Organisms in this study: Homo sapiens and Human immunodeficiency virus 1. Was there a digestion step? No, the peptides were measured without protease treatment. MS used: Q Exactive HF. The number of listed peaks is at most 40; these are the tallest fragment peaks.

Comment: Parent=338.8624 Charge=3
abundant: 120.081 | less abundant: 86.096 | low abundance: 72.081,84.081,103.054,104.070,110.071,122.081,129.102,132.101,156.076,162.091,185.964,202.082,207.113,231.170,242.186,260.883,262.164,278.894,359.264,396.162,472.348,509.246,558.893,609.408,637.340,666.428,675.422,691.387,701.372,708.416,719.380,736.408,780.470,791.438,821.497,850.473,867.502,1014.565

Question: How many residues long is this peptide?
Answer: Peptide length = 9 residues.

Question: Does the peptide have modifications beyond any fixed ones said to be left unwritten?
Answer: No modification to report.

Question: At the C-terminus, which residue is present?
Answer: L/I = leucine or isoleucine.

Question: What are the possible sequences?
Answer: FSNGHIKVL - 0.99

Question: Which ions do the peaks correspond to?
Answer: imm V = 72.081, imm K-NH3 = 84.081, imm L/I = 86.096, imm H = 110.071, imm F = 120.081, y1 = 132.101, int(SN) = 202.082, a2 = 207.113, y2 = 231.170, int(IK) = 242.186, y3 = 359.264, int(SNGH) = 396.162, y4 = 472.348, y5 = 609.408, y6 = 666.428, y7 = 780.470, y8-NH3 = 850.473, y8 = 867.502, precursor = 1014.565

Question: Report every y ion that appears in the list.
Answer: y1, y2, y3, y4, y5, y6, y7 and y8.

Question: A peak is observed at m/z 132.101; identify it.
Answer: The m/z 132.101 peak is y1, meaning the last residue (L), charge 1+.

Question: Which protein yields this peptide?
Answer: Activating signal cointegrator 1 complex subunit 3 (ASCC3, Q8N3C0, Homo sapiens), residues 798 to 806.

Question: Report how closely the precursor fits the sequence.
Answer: The mass error is -0.4 ppm, as the calculated m/z is 338.8625.